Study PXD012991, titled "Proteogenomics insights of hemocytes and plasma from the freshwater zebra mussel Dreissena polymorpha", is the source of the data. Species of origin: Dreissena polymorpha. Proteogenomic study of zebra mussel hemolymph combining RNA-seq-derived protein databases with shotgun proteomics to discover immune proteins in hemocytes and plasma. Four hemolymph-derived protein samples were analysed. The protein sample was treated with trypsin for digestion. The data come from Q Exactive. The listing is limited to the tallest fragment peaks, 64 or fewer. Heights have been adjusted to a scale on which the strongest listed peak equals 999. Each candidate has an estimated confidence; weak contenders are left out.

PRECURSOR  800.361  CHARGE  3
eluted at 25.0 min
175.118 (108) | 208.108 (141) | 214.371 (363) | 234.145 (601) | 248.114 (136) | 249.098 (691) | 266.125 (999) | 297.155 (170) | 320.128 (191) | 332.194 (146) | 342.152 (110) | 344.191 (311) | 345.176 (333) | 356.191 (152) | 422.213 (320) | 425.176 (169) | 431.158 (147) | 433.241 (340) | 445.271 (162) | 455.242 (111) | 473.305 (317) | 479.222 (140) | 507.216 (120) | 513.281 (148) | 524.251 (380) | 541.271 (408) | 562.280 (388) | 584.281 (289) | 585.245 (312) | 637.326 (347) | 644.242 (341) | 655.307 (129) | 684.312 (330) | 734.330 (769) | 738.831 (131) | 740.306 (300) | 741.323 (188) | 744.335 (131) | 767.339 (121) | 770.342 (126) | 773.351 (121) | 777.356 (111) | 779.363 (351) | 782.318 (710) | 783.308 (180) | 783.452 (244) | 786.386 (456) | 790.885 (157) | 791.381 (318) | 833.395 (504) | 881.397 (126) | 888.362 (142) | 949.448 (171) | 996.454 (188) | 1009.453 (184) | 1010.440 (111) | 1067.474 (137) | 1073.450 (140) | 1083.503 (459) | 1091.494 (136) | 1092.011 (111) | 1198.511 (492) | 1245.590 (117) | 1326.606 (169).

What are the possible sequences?
HQGVM[Dioxidation]VGM[Oxidation]GQKDSYVGDEAQSK
Confidence: fairly high
Could also be: none

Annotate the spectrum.
234.145 (y2), 248.114 (b2-H2O), 249.098 (b2-NH3), 266.125 (b2), 320.128 (internal GVM[Dioxidation]), 344.191 (y3-H2O), 345.176 (y3-NH3), 422.213 (b4), 433.241 (y4), 562.280 (y5), 585.245 (b5), 655.307 (y12-NH3^2), 684.312 (b6), 734.330 (y7), 741.323 (b7), 833.395 (y8), 881.397 (b9-CH4SO), 888.362 (b8), 996.454 (y9), 1009.453 (b10-CH4SO), 1010.440 (b19-H2O^2), 1067.474 (y20^2), 1073.450 (b10), 1083.503 (y10), 1198.511 (y11), 1326.606 (y12)

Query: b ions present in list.
b2, b4, b5, b6, b7, b8 and b10.

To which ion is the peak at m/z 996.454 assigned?
m/z 996.454 represents y9, namely the last 9 residues (YVGDEAQSK), charge 1+.

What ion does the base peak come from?
For m/z 266.125, the assignment is b2: the first 2 residues (HQ), charge 1+.

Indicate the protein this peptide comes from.
Actin (DPMN_146333, A0A9D4F5N1), residues 41 to 62 (other genes whose proteins hold it: 5).